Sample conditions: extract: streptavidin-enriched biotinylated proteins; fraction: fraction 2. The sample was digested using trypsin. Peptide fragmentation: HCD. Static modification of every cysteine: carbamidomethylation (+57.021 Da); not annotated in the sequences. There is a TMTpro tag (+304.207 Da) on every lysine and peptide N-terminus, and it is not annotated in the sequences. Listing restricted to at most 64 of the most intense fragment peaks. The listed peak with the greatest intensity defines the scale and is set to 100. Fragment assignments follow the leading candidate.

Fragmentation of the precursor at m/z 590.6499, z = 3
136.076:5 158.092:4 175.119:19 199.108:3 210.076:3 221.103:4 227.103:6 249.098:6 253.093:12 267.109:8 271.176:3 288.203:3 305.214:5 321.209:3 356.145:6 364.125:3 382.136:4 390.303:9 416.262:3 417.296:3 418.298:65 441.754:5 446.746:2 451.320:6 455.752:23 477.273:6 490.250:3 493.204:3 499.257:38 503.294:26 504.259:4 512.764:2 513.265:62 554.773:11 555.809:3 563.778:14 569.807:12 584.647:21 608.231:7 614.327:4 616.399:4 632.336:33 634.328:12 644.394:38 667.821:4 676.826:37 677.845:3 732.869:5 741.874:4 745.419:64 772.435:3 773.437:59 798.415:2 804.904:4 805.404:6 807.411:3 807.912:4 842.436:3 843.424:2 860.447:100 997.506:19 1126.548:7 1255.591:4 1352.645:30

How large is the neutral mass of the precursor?
1768.928 Da, found by subtracting 1.00728 from the m/z and multiplying the difference by 3.

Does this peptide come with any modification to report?
Nope.

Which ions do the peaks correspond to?
y1	175.119
y2	288.203
y3	416.262
y4	503.294
y5	632.336
y6	745.419
y7	860.447
y8	997.506
y8 2+	499.257
y9	1126.548
y9 2+	563.778
y10	1255.591
y11	1352.645
y11 2+	676.826
b1	418.298
b3	644.394
b4	773.437
b5 2+	455.752
b6 2+	513.265
b7 2+	569.807
b8 2+	634.328
b9 2+	677.845
b10 2+	741.874
b11 2+	798.415
y1-NH3	158.092
y2-NH3	271.176
y5-H2O	614.327
y7-H2O	842.436
y7-NH3	843.424
y8-H2O 2+	490.250
y9-H2O 2+	554.773
y11-H2O 2+	667.821
b5-H2O 2+	446.746
b6-H2O 2+	504.259
b10-H2O 2+	732.869
a1	390.303
a3	616.399
parent-H2O 3+	584.647
PE-CO internal	199.108
PE internal	227.103
EH-H2O internal	249.098
HD internal	253.093
EH internal	267.109
PEE internal	356.145
EHD-H2O internal	364.125
EHD internal	382.136
PEEH internal	493.204
PEEHD internal	608.231
tag ion	305.214

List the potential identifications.
IPEEHDLESQIR, probability 0.99

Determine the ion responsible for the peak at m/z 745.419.
The signal at m/z 745.419 is annotated y6: the last 6 residues (LESQIR), charge 1+.

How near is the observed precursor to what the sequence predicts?
Calculated m/z: 590.6499; error: -0.1 ppm.